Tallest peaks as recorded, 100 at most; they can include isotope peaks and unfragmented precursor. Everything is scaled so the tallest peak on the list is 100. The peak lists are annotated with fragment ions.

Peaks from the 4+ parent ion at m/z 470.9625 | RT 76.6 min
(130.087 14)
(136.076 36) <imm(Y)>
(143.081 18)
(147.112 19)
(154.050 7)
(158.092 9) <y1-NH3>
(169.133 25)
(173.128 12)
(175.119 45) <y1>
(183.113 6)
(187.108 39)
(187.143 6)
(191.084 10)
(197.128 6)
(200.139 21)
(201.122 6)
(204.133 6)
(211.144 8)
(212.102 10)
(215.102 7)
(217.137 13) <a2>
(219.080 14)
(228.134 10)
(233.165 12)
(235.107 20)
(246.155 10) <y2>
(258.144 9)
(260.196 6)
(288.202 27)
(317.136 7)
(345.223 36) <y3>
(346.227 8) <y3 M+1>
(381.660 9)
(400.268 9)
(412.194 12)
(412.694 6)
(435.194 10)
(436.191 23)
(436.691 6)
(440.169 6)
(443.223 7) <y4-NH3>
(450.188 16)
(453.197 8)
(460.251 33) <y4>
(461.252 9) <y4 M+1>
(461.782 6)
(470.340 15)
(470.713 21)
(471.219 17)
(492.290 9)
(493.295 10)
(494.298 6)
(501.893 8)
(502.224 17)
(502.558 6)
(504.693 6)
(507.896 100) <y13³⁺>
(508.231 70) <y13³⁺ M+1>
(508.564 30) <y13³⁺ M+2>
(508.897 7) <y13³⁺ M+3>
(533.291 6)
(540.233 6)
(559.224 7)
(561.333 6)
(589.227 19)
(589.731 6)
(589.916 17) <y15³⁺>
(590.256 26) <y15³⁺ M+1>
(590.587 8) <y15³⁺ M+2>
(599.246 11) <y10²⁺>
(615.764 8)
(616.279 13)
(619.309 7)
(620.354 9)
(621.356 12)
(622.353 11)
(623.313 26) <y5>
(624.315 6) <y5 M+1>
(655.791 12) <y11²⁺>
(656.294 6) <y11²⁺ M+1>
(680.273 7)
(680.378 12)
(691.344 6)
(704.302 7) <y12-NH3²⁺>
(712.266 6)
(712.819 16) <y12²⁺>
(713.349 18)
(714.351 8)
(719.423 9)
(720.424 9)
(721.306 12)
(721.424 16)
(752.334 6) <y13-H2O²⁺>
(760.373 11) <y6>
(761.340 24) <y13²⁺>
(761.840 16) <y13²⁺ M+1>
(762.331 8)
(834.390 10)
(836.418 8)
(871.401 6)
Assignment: IMDPNIVGNEHYDVAR with a calcium ion in place of two protons (+37.947 Da); the site is not settled [very likely]
Protein: ATP synthase F(1) complex catalytic subunit beta, mitochondrial (Atp5f1b, P56480); Residues: 407-422; Species: Mus musculus

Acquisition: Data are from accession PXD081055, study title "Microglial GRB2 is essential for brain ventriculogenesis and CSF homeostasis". The sample was prepared from Mus musculus. Sample details: material: whole brain; genotype: wild type (Grb2 fl/fl control). Proteolysis: trypsin. Acquisition details: instrument Q Exactive Plus, fragmentation HCD.